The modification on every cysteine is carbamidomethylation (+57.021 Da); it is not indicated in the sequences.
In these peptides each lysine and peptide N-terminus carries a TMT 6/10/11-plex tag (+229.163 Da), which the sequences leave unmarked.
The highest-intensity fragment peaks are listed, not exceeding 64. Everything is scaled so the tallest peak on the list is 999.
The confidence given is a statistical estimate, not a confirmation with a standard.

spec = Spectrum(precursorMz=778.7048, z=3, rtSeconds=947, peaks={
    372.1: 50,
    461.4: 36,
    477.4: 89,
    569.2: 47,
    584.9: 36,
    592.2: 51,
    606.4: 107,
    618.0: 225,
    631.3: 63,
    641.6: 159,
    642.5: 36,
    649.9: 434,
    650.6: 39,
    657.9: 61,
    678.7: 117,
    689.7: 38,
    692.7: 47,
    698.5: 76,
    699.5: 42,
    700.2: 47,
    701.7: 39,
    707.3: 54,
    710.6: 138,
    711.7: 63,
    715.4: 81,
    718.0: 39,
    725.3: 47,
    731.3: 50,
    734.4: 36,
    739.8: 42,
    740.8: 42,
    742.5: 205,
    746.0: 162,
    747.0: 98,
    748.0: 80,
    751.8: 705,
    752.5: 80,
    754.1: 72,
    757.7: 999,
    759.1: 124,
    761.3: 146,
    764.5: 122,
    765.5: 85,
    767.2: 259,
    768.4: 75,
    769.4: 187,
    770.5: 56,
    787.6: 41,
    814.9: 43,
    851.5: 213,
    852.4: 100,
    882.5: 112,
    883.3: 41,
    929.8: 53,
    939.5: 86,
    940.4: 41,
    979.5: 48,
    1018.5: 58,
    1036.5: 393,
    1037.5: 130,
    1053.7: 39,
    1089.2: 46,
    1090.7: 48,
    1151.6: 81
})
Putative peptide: ANSEHNGPM(+15.99)DGQSGTETK, 99%
Modified residues: oxidation on M9
From protein: Heat shock 70 kDa protein 4L (HSPA4L, O95757)
Protein positions: 802-819
Taxon: Homo sapiens
Observed mass: 2333.093 Da
Residues whose order the peaks leave open: A1-E4, H5-N6, P8-M9, D10-G11, G14-T15, T17-K18
Peaks accounted for: y2+ (477.4) | y3+ (606.4) | b4+ (631.3) | y10++ or b10++ (649.9) | b11++ or y17+++ (678.7) | y11++ (698.5) | b12++ (742.5) | y5+ (764.5) | y6+ (851.5) | b6+ (882.5) | b6+ isotope (883.3) | b7+ (939.5) | b7+ isotope (940.4) | y7+ (979.5) | y8+ or b8+ (1036.5) | y9+ (1151.6)

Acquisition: Species sampled: Homo sapiens. Experimental condition: fraction: 5. Enzyme: trypsin. Spectra were recorded on Orbitrap Fusion Lumos using CID fragmentation. Fragment masses are of low resolution, good to about 0.5 m/z.